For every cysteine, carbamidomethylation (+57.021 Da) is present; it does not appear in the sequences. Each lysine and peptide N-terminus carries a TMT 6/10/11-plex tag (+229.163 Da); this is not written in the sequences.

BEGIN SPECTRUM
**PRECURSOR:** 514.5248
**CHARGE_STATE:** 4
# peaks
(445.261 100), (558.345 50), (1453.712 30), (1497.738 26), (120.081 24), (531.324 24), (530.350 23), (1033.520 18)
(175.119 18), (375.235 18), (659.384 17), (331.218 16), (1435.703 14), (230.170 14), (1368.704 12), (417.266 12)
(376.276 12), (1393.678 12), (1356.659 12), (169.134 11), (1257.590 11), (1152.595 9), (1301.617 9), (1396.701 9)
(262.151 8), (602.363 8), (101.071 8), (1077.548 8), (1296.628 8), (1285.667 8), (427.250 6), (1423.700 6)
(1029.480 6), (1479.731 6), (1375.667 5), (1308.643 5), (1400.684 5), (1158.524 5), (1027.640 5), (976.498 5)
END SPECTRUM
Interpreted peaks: y1 +R = 175.119, y2 +S = 262.151, y3 +I = 375.235, y5 +GV = 531.324, y6 +A = 602.363, y7 +G = 659.384, y12 = 1301.617, y13 +V = 1400.684, y14 +P = 1497.738, b1 +T = 331.218, b2 +N = 445.261, b3 +L = 558.345, b10 = 1396.701, b11 +G = 1453.712, y14-18 = 1479.731, b2-18 = 427.250, b11-18 = 1435.703, a2 = 417.266, a3 = 530.350, a10 = 1368.704, Imm-Q = 101.071, Imm-F = 120.081, tag ion = 230.170
Peptide call: TNLPVVETFQGAGVISR + a calcium ion in place of two protons (+37.947 Da) (site open) - 90%
Neutral mass: 2054.070 Da

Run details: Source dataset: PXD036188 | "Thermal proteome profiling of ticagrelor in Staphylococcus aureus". The sample was prepared from Staphylococcus aureus. Proteolytic enzyme: trypsin. Tandem mass spectra were obtained on Q Exactive.